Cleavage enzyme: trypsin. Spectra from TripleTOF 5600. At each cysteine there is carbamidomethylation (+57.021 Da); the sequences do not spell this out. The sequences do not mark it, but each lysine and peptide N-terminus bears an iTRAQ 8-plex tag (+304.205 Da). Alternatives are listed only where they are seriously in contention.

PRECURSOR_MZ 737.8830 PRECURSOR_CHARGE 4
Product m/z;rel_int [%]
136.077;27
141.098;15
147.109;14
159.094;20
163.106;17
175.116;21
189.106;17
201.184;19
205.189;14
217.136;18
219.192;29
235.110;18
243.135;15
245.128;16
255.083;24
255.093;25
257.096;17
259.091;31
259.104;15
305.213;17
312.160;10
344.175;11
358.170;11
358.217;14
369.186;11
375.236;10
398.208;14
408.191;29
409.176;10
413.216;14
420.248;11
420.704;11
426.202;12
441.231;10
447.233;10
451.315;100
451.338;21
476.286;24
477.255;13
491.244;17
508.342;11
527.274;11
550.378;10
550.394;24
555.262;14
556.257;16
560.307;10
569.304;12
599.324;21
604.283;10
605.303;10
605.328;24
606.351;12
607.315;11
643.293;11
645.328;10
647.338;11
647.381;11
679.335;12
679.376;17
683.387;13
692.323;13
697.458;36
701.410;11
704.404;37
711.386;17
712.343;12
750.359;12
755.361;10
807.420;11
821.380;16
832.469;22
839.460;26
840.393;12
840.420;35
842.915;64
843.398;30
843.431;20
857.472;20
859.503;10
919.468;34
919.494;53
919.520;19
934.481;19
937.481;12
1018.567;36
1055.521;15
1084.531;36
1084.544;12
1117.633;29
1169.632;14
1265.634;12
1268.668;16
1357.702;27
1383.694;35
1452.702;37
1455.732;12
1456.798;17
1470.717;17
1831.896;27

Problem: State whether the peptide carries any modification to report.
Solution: No.

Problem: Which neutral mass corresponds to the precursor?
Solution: 2947.503 Da = 4 × (m/z − 1.00728).

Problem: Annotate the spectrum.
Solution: b13++ = 842.915; y8 = 919.494; y6 = 704.404; b11-H2O = 1452.702; b7 = 1084.531; y9 = 1018.567; b5 = 840.420; b10 = 1383.694; b6-H2O = 919.468; y10 = 1117.633; b14 = 1831.896; y4 = 476.286; y5 = 605.328; y7 = 832.469; y1 = 175.116; b8++ = 599.324; tag ion = 305.213; b4 = 711.386; b11 = 1470.717; b9 = 1268.668; y2-NH3 = 245.128; y3-NH3 = 358.217; a4 = 683.387; b2 = 477.255; b6 = 937.481; b5++ = 420.704; b1 = 420.248; y3 = 375.236

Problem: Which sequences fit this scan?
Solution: DGPHEPFIADSVDFVVSQVETLSR
Reliability: very strong

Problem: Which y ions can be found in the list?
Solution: y1, y3, y4, y5, y6, y7, y8, y9 and y10.